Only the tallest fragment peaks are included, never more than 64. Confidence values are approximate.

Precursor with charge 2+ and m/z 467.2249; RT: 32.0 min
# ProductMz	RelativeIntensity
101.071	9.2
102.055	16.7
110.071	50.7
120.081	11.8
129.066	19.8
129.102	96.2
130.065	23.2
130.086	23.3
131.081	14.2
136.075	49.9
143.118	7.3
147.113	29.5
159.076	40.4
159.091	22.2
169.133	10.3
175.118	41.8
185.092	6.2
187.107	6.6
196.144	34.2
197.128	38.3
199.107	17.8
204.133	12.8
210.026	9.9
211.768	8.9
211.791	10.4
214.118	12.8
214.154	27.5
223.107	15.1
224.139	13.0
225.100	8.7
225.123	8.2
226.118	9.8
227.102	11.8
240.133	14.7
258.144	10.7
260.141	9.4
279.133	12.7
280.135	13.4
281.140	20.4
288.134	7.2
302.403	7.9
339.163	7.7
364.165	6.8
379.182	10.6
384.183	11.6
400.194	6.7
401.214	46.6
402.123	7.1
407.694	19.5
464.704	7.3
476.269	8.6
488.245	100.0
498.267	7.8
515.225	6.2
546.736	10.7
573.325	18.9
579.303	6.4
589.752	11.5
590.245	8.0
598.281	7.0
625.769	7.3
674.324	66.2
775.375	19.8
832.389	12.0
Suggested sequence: TGTWSPER (0.99)
Modified residues: none | Formula: C40H60N12O14 | Calculated monoisotopic mass: 932.4352 Da | Precursor mass error: +0.1 ppm | Share of listed intensity explained: 35% | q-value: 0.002 | Order not fixed by the main ion series: P6-E7
Fragment assignments:
imm(E): 102.055
a2: 131.081
b2: 159.076
imm(W): 159.091
y1: 175.118
y6-H2O^2: 379.182
y3-NH3: 384.183
y3: 401.214
y7-H2O^2: 407.694
y4: 488.245
b5-H2O: 515.225
y5: 674.324
y6: 775.375
y7: 832.389

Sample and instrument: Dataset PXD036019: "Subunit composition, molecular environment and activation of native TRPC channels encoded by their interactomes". The study's record names Mus musculus and Rattus norvegicus. Conditions of this sample: material: brain plasma membrane-enriched fraction; genotype: TRPC1 knockout; treatment: affinity purification with anti-TRPC1 antibodies (1A+1B); extract: solubilised in ComplexioLyte CL-91. The protein sample was treated with trypsin for digestion.